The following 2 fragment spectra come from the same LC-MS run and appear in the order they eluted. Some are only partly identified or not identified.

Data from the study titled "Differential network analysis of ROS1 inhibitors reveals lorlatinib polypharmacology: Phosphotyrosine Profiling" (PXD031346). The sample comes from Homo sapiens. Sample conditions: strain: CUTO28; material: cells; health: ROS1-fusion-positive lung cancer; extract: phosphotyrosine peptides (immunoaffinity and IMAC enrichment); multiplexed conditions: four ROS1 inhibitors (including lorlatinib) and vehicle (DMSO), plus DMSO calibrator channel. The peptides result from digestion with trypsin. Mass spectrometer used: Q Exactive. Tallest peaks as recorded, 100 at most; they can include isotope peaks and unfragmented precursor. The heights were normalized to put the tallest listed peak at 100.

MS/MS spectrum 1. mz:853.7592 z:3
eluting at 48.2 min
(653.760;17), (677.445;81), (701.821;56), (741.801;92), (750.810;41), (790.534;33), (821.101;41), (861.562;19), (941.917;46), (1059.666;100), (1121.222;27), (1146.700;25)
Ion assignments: 677.445 y4 | 701.821 b11-H3PO4^2+ | 741.801 b11-H2O^2+ | 750.810 b11^2+ | 790.534 y5 | 821.101 prec-H3PO4^3+ | 861.562 y6 | 941.917 b15^2+ | 1059.666 y8 | 1146.700 y9
Candidate peptides: {"[TMT6plex]-SGRDY[Phospho]STVS[Phospho]ASPTALSTLK[TMT6plex]": "speculative, 15%", "[TMT6plex]-SGRDY[Phospho]STVSAS[Phospho]PTALSTLK[TMT6plex]": "speculative, 15%", "[TMT6plex]-SGRDY[Phospho]S[Phospho]TVSASPTALSTLK[TMT6plex]": "speculative, 15%", "[TMT6plex]-SGRDY[Phospho]ST[Phospho]VSASPTALSTLK[TMT6plex]": "speculative, 10%"}
The doubt is over which residue is modified.
Neutral mass: 2558.256 Da

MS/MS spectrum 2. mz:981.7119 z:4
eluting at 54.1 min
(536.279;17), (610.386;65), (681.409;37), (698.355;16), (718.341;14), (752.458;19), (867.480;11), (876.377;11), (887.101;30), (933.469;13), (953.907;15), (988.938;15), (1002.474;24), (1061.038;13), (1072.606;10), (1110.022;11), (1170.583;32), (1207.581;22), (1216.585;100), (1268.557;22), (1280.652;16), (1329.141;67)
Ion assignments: no ion series assigned
Candidate peptides: unidentified
Neutral mass: 3922.818 Da